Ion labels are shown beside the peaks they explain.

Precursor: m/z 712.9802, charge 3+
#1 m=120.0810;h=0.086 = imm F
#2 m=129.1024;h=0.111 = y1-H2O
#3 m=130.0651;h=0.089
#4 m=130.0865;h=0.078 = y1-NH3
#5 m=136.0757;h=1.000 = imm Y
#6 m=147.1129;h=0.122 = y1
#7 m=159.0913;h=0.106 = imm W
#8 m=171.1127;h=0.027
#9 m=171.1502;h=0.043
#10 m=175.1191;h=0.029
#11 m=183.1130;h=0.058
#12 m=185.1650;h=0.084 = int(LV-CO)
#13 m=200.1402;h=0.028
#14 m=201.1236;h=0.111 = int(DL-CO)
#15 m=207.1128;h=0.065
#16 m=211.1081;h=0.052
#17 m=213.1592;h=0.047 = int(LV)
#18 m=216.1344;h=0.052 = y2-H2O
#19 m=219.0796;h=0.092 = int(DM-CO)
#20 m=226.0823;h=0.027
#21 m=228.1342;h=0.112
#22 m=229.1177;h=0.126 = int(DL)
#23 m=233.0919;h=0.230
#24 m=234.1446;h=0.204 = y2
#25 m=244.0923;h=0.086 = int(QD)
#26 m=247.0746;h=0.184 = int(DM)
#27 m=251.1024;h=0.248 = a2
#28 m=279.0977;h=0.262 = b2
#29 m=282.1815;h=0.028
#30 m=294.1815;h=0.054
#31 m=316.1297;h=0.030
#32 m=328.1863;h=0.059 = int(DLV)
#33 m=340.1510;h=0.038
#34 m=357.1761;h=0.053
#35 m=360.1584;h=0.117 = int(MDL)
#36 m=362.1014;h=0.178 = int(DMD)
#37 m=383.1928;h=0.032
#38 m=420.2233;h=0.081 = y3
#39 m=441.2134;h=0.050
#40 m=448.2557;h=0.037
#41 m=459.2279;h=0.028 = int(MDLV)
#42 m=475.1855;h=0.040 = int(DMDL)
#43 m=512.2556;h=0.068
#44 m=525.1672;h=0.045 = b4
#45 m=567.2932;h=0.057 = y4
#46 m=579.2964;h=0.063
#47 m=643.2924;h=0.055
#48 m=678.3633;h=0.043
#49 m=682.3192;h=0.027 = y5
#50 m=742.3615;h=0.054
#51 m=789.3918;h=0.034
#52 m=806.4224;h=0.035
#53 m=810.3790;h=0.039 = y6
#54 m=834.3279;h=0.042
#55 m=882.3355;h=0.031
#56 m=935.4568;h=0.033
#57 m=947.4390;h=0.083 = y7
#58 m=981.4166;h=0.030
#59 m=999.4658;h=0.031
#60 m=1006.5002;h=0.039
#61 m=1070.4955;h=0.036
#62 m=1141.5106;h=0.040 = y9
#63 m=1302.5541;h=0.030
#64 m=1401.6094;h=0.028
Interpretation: YDMDLVVC[Carbamidomethyl]GHHQDFWSK
Confidence: 99%
Modified residues: carbamidomethylation on C8
Elemental formula: C95H133N25O28S2
Calculated monoisotopic mass: 2135.9193 Da
Precursor error: -0.3 ppm
Matched intensity: 69%
From protein: Universal stress protein (uspA, B4F019)
Location: 102-118
Taxon: Proteus mirabilis
Observed mass: 2135.919 Da
Order taken from the database: Y1-D2, M3-D4, L5-C8, G9-H10
Probably co-isolated: LNEAEQVMAM[Oxidation]FK, 2+, precursor 713.84. Ions: b2 228.1342, y2 294.1815, b3 357.1761, y3 441.2134, y4 512.2556, y5 643.2924, y6 742.3615, y8 999.4658, y9 1070.4955

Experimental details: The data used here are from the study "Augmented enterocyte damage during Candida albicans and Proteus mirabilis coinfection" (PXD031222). The study's record names Candida albicans and Proteus mirabilis HI4320. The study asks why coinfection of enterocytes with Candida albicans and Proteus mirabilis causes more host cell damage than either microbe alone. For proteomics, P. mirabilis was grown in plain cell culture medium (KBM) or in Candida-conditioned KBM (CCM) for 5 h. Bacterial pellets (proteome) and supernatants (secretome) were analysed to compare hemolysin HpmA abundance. Experimental condition: strain: HI4320; medium: KBM cell culture medium; treatment: none (unconditioned medium); time: 5 h. Digestion protease: trypsin. The instrument was Q Exactive HF.